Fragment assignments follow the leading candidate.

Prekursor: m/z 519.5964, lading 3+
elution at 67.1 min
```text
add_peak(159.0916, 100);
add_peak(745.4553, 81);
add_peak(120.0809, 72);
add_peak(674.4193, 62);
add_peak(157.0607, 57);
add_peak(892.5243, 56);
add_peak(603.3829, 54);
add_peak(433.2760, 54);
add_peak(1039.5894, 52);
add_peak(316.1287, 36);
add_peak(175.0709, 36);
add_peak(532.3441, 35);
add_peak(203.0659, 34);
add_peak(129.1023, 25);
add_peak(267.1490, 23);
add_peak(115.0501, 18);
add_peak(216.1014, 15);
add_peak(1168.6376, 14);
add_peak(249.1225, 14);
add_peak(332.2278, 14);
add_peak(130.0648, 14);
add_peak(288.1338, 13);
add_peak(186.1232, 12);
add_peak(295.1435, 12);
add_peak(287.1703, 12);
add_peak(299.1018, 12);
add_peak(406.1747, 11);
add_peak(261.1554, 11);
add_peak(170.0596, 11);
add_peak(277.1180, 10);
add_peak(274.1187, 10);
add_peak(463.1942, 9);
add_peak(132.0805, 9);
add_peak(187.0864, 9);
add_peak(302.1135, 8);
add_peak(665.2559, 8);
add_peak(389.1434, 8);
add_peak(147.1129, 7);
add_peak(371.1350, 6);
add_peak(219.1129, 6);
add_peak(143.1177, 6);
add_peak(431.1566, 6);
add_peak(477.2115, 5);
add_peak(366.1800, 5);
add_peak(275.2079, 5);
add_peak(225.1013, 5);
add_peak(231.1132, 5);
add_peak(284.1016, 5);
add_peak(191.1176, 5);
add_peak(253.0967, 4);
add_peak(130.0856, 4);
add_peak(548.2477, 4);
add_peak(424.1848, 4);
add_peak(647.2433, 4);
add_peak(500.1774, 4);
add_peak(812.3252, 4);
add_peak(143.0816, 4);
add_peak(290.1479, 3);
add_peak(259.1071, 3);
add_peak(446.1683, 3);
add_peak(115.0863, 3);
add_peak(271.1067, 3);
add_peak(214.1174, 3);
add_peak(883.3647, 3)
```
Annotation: [(115.0863, "internal-AA-CO"), (120.0809, "imm. F"), (129.1023, "y1-H2O"), (130.0856, "y1-NH3"), (143.0816, "internal-AA"), (147.1129, "y1"), (159.0916, "imm. W"), (175.0709, "a2"), (186.1232, "internal-GK"), (191.1176, "internal-FA-CO"), (203.0659, "b2"), (214.1174, "internal-AAA"), (219.1129, "internal-FA"), (249.1225, "internal-EF-CO"), (259.1071, "internal-EF-H2O"), (267.1490, "internal-FF-CO"), (274.1187, "internal-DW-CO"), (275.2079, "y2"), (277.1180, "internal-EF"), (287.1703, "internal-TGK"), (288.1338, "internal-WE-CO"), (290.1479, "internal-FAA"), (295.1435, "internal-FF"), (302.1135, "internal-DW"), (316.1287, "internal-WE"), (332.2278, "y3"), (366.1800, "internal-FFA"), (371.1350, "b3-H2O"), (389.1434, "b3"), (406.1747, "internal-EFF-H2O"), (424.1848, "internal-EFF"), (431.1566, "internal-DWE"), (433.2760, "y4"), (463.1942, "internal-WEF"), (500.1774, "b4-H2O"), (532.3441, "y5"), (603.3829, "y6"), (647.2433, "b5-H2O"), (665.2559, "b5"), (674.4193, "y7"), (745.4553, "y8"), (812.3252, "b6"), (883.3647, "b7"), (892.5243, "y9"), (1039.5894, "y10"), (1168.6376, "y11")]
Proposed sequence: SDWEFFAAAVTGKK
Est. probability: 99%
Formula: C73H105N17O21; Precursor error: +0.2 ppm; Share of listed intensity explained: 83%; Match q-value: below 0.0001; Protein match: Glutaminase A (SMACR_02525, A0A8S8ZQD4); Taxon: Sordaria macrospora

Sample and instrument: Origin (species): Sordaria macrospora. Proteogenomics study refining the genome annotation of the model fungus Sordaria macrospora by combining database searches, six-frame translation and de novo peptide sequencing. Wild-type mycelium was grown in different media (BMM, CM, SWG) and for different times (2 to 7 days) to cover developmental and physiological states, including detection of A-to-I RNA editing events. Sample conditions: strain: R19027 (wild type); genotype: wild type; genome: PRJNA391581; material: mycelium; time: 7 days; medium: BMM liquid medium; method: trypsin digestion, pH 8. Protein digestion was performed with trypsin.